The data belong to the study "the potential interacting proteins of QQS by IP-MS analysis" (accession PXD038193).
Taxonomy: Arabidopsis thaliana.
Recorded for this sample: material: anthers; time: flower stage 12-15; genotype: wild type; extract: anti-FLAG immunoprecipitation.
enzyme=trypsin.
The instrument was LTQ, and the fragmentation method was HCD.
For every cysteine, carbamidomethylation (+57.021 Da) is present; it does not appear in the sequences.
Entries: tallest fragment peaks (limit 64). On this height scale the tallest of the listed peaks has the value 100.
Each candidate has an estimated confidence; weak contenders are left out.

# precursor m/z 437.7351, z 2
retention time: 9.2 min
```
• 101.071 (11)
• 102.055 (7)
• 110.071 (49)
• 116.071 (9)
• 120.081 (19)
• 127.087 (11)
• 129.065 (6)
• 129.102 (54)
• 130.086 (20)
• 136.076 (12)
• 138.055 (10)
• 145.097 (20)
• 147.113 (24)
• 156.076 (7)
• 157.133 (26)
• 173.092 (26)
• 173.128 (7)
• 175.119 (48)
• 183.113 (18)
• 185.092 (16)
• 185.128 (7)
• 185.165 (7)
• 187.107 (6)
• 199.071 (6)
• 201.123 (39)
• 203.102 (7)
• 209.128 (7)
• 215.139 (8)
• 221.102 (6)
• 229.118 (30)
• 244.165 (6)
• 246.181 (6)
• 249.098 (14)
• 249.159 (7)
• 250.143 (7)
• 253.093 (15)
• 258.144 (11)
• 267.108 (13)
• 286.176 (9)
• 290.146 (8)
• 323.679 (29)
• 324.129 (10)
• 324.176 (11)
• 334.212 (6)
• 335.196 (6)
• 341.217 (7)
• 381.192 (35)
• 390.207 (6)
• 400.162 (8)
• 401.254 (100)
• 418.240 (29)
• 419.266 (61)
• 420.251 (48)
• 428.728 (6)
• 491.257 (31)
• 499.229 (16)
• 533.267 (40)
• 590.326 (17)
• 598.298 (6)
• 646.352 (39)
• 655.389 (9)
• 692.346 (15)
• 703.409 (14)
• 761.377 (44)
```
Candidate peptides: {"LDLDKDR": "near certain"}
Explained intensity: 29% | Backbone bonds with an ion: 6 of 6 | Taxon: Arabidopsis thaliana | Observed mass: 873.456 Da | Order not fixed by the main ion series: none
Peak identities:
  175.119 y1
  290.146 y2
  418.240 y3
  533.267 y4
  646.352 y5
  323.679 y5 2+
  761.377 y6
  381.192 y6 2+
  229.118 b2
  201.123 a2
  428.728 precursor-H2O 2+